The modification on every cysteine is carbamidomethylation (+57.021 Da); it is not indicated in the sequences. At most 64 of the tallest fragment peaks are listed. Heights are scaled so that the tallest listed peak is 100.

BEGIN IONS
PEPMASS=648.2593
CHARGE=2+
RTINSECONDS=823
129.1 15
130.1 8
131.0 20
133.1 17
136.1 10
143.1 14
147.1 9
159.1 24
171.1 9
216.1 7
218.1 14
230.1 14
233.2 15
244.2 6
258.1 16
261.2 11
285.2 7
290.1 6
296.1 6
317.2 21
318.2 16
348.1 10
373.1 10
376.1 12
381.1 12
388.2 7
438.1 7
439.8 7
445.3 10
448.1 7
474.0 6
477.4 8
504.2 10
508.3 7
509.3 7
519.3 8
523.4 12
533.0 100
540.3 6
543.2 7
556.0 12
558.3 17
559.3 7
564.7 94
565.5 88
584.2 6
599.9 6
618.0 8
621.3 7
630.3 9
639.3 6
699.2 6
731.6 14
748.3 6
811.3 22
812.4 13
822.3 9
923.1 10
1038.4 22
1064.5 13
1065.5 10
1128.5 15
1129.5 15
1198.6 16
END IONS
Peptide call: PCDTGCTGWNK
Probability correct: 99%
Modified residues: only the fixed ones
Formula: C52H78N16O19S2
Mass error: -2.3 ppm
Intensity explained: 20%
Bonds covered: 7 of 10
From protein: Centrosomal P4.1-associated protein (CPAP, Q9HC77)
Residues: 509-519
Taxon: Homo sapiens
Stretches of unproven order: G5-T7, G8-W9
Peaks accounted for: 129.1 (y1-18); 147.1 (y1); 159.1 (immonium W); 230.1 (a2); 244.2 (y2-17); 258.1 (b2); 261.2 (y2); 373.1 (b3); 474.0 (b4); 504.2 (y4); 599.9 (y10^2+); 639.3 (precursor-18^2+); 748.3 (y6-17); 822.3 (y7); 1038.4 (y9); 1198.6 (y10)

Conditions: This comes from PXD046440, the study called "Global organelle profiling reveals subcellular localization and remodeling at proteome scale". Organisms in this study: Homo sapiens and Human coronavirus OC43. Sample details: strain: HEK293; material: cells. Peptides were generated by digestion with trypsin. Instrument and fragmentation method: Orbitrap Fusion Lumos, HCD. Low-resolution MS/MS; allow 0.5 m/z on fragment masses.